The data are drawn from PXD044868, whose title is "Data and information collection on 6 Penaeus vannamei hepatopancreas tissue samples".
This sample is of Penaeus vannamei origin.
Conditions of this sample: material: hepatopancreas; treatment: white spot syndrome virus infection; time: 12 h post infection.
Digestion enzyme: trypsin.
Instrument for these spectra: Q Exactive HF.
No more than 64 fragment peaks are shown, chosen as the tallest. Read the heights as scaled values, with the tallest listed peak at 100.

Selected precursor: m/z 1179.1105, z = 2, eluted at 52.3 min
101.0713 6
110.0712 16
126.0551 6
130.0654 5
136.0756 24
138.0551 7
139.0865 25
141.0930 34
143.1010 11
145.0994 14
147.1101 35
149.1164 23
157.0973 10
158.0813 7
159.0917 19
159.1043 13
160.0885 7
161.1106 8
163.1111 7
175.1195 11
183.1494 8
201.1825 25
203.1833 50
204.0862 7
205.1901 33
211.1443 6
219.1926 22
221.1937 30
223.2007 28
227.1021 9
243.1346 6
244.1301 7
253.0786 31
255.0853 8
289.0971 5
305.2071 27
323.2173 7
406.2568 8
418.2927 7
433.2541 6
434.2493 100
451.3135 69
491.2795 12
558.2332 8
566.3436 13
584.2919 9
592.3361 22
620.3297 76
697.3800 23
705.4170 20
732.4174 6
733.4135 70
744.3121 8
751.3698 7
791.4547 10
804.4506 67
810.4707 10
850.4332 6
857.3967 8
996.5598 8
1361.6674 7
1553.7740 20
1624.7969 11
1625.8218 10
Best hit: [iTRAQ8plex]-EWIAPATC[Carbamidomethyl]QWIMDK[iTRAQ8plex]
P(correct): 0.99
Also possible: none
PTMs: an iTRAQ 8-plex tag on the N-terminus, carbamidomethylation on C8 and an iTRAQ 8-plex tag on K14
Theoretical neutral mass: 2356.2169 Da
Precursor mass error: -4.4 ppm
Intensity explained: 46%
Bonds covered: 9 of 13
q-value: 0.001
Species: Penaeus vannamei
Residues the ladder does not order: P5-Q9
Identified fragments: b1 (434.2493), b2 (620.3297), b3 (733.4135), y1 (451.3135), b4 (804.4506), y3 (697.3800), a2 (592.3361), y10 (1553.7740), a3 (705.4170), imm(W) (159.0917), y2 (566.3436), y11 (1624.7969), y4 (810.4707), y5 (996.5598), a1 (406.2568), internal-PATC[Carbamidomethyl]QW (744.3121), internal-PATC[Carbamidomethyl]Q (558.2332), b9 (1361.6674), imm(Q) (101.0713)